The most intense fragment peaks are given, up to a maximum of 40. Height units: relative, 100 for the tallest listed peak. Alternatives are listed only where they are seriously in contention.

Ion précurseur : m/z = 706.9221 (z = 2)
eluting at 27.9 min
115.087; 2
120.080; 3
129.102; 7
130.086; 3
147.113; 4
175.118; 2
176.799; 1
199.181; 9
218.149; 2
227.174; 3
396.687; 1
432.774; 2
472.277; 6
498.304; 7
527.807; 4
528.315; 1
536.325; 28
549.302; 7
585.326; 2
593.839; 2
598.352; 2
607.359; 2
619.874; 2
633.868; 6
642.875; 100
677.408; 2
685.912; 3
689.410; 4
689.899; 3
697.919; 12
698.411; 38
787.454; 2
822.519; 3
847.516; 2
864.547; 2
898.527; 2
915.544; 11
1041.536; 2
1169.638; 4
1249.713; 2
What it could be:
#1 LIDRPLRPSFAK (very strong)
Precursor mass error: -0.2 ppm | Bonds covered: 6 of 11 | Source protein: Polyribonucleotide nucleotidyltransferase (pnp, Q0RDT1) | Stretches of unproven order: P5-R7, P8-F10
Annotated peaks:
| m/z | ion |
|---|---|
| 120.080 | immonium F |
| 129.102 | y1-H2O |
| 130.086 | y1-NH3 |
| 147.113 | y1 |
| 199.181 | a2 |
| 218.149 | y2 |
| 227.174 | b2 |
| 432.774 | b7^2+ |
| 498.304 | b4 |
| 527.807 | y9-NH3^2+ |
| 536.325 | y9^2+ |
| 549.302 | y5 |
| 585.326 | y10-NH3^2+ |
| 593.839 | y10^2+ |
| 598.352 | b10^2+ |
| 633.868 | b11^2+ |
| 697.919 | p-H2O^2+ |
| 698.411 | p-NH3^2+ |
| 847.516 | b7-NH3 |
| 864.547 | b7 |
| 915.544 | y8 |
| 1169.638 | y10-NH3 |
| 1249.713 | b11-NH3 |

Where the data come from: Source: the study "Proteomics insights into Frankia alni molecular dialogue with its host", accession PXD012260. Source species: Frankia alni ACN14a. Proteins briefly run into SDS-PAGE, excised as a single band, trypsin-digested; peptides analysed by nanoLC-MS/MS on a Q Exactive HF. Recorded for this sample: strain: ACN14a. Digestion: trypsin.